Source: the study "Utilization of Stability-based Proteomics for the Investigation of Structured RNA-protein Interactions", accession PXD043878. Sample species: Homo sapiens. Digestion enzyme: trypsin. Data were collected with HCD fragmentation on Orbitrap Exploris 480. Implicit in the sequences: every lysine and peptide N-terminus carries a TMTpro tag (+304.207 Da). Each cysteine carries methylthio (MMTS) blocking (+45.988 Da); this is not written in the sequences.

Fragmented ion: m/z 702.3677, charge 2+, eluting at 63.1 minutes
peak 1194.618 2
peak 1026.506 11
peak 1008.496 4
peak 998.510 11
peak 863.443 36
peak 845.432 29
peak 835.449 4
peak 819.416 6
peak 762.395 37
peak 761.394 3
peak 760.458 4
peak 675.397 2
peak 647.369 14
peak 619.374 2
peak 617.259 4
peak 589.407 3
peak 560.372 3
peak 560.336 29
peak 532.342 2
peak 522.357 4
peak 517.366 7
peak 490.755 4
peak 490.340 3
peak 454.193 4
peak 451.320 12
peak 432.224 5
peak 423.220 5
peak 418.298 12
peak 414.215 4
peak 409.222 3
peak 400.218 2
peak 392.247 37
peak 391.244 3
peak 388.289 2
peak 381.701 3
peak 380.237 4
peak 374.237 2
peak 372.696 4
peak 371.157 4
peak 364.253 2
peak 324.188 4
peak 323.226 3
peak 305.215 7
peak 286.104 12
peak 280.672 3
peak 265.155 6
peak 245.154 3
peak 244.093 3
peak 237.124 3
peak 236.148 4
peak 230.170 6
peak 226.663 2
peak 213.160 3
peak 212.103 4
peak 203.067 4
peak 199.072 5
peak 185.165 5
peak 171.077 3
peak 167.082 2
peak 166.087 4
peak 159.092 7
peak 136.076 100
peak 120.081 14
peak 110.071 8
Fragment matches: 120.08 F immonium, 136.08 Y immonium, 166.09 y1, 185.17 internal-IV-CO, 203.07 internal-SD, 213.16 internal-IV, 265.16 y2, 305.22 tag ion, 364.25 a1, 371.16 internal-PASD, 392.25 b1, 532.34 a3, 560.34 b3, 619.37 a4, 647.37 b4, 762.40 b5, 835.45 a6, 845.43 b6-H2O, 863.44 b6, 998.51 a7, 1008.50 b7-H2O, 1026.51 b7
First choice: SPASDTYIVF (99%)
Mods: only the fixed ones
Chemical formula: C59[13C]7H99N11[15N]2O20
Mass error: -6.9 ppm
Backbone bonds with an ion: 8 of 9
Precursor neutral mass: 1402.721 Da
Cleavage: one end was not made by the enzyme
Order taken from the database: P2-A3